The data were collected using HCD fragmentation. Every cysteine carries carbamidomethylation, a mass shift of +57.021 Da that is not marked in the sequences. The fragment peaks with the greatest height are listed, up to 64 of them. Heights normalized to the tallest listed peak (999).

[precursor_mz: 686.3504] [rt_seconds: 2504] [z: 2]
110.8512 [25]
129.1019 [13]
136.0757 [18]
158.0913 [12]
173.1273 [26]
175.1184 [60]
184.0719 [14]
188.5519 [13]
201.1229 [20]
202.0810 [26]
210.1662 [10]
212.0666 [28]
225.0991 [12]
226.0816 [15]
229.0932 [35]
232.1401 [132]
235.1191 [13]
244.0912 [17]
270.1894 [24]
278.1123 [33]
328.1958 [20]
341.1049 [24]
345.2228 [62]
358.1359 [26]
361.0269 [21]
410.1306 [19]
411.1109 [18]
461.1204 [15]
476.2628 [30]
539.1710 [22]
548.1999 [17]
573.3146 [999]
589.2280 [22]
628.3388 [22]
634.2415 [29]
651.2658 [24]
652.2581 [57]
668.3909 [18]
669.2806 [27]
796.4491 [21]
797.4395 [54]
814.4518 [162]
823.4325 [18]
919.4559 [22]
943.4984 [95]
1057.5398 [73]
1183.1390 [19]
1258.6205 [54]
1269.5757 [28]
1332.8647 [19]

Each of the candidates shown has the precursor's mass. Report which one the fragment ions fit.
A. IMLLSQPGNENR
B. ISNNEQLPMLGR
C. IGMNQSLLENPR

Which one? B, ISNNEQLPMLGR. The counts of b and y ions that match are 2 for A, 10 for B and 3 for C.

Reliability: 99%
Assignments: 158.0913 -> y1-NH3 | 173.1273 -> a2 | 175.1184 -> y1 | 184.0719 -> internal SN-H2O | 201.1229 -> b2 | 202.0810 -> internal SN | 226.0816 -> internal NE-H2O | 229.0932 -> internal NN | 232.1401 -> y2 | 244.0912 -> internal NE | 328.1958 -> y3-NH3 | 345.2228 -> y3 | 358.1359 -> internal NNE | 476.2628 -> y4 | 573.3146 -> y5 | 669.2806 -> b6-NH3 | 814.4518 -> y7 | 943.4984 -> y8 | 1057.5398 -> y9 | 1258.6205 -> y11